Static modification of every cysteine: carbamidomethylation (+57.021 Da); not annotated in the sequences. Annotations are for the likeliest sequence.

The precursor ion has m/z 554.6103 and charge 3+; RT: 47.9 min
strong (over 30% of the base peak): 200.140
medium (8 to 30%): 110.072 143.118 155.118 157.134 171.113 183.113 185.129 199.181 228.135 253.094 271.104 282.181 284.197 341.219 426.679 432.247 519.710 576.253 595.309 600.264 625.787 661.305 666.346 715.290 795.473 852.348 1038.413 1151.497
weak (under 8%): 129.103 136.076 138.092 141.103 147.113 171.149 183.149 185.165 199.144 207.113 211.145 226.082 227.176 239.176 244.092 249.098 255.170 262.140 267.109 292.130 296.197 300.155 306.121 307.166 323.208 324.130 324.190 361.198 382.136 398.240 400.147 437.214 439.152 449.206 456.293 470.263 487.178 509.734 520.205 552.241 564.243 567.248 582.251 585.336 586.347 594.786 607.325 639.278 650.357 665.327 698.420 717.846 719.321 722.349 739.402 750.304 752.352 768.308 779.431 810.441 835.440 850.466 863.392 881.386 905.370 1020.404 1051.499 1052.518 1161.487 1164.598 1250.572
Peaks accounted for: y2 = 271.10; y3 = 400.15; y4 = 487.18; y4++ = 244.09; y5 = 600.26; y6 = 715.29; y7 = 852.35; y7++ = 426.68; y9 = 1038.41; y9++ = 519.71; y10 = 1151.50; y10++ = 576.25; y11 = 1250.57; y11++ = 625.79; y12++ = 661.31; y13++ = 717.85; b2 = 228.14; b3 = 341.22; y2-H2O = 253.09; y3-H2O = 382.14; y5-H2O = 582.25; y9-H2O = 1020.40; y10-H2O++ = 567.25; b3-H2O = 323.21; b3-NH3 = 324.19; a2 = 200.14; int(AV-CO) = 143.12; int(IA-CO) = 157.13; int(AV) = 171.11; int(IA) = 185.13; int(LI-CO) = 199.18; int(LI) = 227.18; int(EH-H2O) = 249.10; int(EH) = 267.11; int(IAV) = 284.20; int(LGE) = 300.16; int(GEH-H2O) = 306.12; int(GEH) = 324.13; int(LGEH) = 437.21; imm H = 110.07
Interpretation: NLIAVLGEHDLSEHD, 0.99
Matched intensity: 61%
Precursor neutral mass: 1660.809 Da

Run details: This sample is of Homo sapiens origin. How were the ions fragmented? By HCD.